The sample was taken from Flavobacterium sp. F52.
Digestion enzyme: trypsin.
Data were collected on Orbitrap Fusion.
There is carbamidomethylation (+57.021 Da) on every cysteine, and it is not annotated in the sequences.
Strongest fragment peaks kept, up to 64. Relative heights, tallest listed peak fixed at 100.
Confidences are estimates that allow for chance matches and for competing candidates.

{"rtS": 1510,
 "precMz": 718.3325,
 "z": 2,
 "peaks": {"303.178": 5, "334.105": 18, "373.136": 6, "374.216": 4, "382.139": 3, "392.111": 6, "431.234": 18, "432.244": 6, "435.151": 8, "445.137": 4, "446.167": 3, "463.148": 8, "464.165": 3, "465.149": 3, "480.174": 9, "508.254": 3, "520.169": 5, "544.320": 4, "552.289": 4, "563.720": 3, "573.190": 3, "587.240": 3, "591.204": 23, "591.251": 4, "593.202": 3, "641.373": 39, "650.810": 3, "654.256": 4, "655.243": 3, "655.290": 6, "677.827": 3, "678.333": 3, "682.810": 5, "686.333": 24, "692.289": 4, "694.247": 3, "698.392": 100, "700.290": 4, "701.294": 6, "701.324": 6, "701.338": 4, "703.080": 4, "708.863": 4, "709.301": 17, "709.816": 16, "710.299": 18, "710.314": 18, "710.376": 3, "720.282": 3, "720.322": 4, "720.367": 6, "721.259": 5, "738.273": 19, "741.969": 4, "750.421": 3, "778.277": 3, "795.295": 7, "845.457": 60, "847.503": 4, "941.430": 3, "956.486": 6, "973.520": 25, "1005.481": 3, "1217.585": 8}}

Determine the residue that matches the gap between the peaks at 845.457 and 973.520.
The gap amounts to 128.063; the matching residue is glutamine (Q) at residue mass 128.059.

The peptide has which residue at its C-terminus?
Arginine, written R.

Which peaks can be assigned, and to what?
ion	m/z
y2 +QR	303.178
y3 +A	374.216
y4 +G	431.234
y5 +L	544.320
y6 +P	641.373
y7 +G	698.392
y8 +F	845.457
y9 +Q	973.520
y11 +DE	1217.585
y12^2+ +M[Oxidation]	682.810
b3 +AM[Oxidation]D	334.105
b4 +E	463.148
b5 +Q	591.204
b6 +F	738.273
b7 +G	795.295
y9-NH3	956.486
b4-H2O	445.137
b5-H2O	573.190
b7-NH3	778.277
b9-CH4SO	941.430
a4	435.151
prec-CH4SO^2+	686.333
prec-NH3^2+	709.816
internal DEQ	373.136
internal M[Oxidation]DE	392.111
internal M[Oxidation]DEQ	520.169
prec-NH3^2+ iso1	710.314

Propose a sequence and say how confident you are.
AM[Oxidation]DEQFGPLGAQR
Probability correct: 0.99

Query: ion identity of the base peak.
You are looking at y7 at m/z 698.392, which corresponds to the last 7 residues (GPLGAQR), charge 1+.

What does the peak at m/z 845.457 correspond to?
The peak at m/z 845.457 comes from y8, that is, the last 8 residues (FGPLGAQR), charge 1+.

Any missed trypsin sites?
It has none.